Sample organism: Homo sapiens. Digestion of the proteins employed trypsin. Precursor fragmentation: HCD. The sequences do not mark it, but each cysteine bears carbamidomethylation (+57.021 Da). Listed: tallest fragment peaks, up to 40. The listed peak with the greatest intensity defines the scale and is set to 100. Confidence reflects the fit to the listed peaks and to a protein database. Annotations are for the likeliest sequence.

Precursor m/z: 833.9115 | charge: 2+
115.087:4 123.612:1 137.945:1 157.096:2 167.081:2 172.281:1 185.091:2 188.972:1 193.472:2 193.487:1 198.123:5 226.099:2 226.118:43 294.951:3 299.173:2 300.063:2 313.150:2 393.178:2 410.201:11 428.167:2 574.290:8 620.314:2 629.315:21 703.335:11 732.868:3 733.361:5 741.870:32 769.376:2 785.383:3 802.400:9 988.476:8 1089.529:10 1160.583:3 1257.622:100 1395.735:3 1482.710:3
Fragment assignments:
* 157.096 = a2+
* 167.081 = b2-H2O+
* 185.091 = b2+
* 198.123 = internal PQ-CO
* 226.118 = internal PQ
* 313.150 = internal SPQ
* 393.178 = b4-NH3+
* 410.201 = b4+
* 574.290 = y6+
* 620.314 = y12-H2O++
* 629.315 = y12++
* 703.335 = y7+
* 732.868 = y14-H2O++
* 733.361 = y14-NH3++
* 741.870 = y14++
* 785.383 = y15++
* 802.400 = y8+
* 988.476 = y9+
* 1089.529 = y10+
* 1160.583 = y11+
* 1257.622 = y12+
* 1482.710 = y14+
Proposed peptide: PSPQPATWVEGASSPR (very high, 99%)
Theoretical neutral mass: 1665.8111 Da
Precursor error: -1.6 ppm
Source protein: Zinc finger protein 219 (ZNF219, Q9P2Y4)
Species: Homo sapiens
Residues whose order the peaks leave open: P3-Q4, G11-R16